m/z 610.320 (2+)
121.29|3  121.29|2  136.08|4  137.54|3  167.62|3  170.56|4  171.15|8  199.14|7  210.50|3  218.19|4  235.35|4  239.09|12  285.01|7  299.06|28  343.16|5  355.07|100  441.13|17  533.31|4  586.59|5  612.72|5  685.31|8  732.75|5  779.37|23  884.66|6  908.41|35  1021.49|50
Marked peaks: 171.15 = a2, 199.14 = b2, 779.37 = y7, 908.41 = y8, 1021.49 = y9
Candidate peptides:
- VVLEGDFEGVR, 90%
Monoisotopic mass: 1218.6245 Da; Bond coverage: 3 of 10; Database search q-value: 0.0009; Observed mass: 1218.625 Da

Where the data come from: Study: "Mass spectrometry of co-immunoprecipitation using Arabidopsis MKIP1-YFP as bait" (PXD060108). Organism: Arabidopsis thaliana. The digestion used trypsin. Instrument used: Q Exactive. The peak lists were processed by MaxQuant, which moves fragments of known charge to their 1+ m/z.